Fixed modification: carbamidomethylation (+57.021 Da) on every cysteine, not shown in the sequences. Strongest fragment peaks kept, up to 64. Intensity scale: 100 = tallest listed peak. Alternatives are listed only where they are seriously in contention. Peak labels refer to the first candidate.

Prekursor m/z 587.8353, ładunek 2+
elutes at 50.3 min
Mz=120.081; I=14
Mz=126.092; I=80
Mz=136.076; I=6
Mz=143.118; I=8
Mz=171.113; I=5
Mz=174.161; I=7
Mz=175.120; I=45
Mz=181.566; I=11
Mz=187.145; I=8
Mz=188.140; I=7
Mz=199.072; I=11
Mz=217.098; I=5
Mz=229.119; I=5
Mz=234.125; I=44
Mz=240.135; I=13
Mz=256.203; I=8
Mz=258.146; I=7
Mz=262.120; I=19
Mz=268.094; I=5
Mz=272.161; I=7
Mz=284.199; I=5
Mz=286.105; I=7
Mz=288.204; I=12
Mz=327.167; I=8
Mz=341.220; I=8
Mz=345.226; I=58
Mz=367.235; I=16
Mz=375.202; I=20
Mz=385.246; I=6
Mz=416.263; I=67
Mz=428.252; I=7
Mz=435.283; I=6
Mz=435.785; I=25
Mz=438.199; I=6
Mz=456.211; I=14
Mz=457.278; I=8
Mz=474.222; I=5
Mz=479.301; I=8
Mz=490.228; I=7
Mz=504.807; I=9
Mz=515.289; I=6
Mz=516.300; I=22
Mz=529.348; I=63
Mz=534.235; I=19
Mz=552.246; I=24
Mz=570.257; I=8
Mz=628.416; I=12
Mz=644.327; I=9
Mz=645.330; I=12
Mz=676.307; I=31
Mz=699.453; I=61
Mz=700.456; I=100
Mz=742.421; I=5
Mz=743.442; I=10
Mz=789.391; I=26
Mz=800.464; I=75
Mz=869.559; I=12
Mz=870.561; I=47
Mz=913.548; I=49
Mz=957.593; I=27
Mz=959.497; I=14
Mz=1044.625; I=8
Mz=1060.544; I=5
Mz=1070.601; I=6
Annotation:
| m/z | ion |
|---|---|
| 175.120 | y1 +R |
| 288.204 | y2 +I |
| 628.416 | y4 +K(ac)K(ac) |
| 743.442 | y5 +D |
| 800.464 | y6 +G |
| 913.548 | y7 +L |
| 457.278 | y7 2+ |
| 262.120 | b2 +NF |
| 375.202 | b3 +L |
| 234.125 | a2 |
| 120.081 | imm(F) |
| 126.092 | imm(K(ac)-NH3) |
| 143.118 | imm(K(ac)) |
Best candidate: NFLGDK(ac)K(ac)IR [probable, 90%]
Precursor error: +4.6 ppm | Bonds covered: 6 of 8 | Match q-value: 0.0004

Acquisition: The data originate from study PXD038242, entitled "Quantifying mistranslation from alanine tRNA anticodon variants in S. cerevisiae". The sample was taken from Saccharomyces cerevisiae. Experimental condition: material: cells; medium: medium lacking leucine and uracil. enzyme=trypsin. For these measurements the instrument was Orbitrap Eclipse and fragmentation was done by HCD.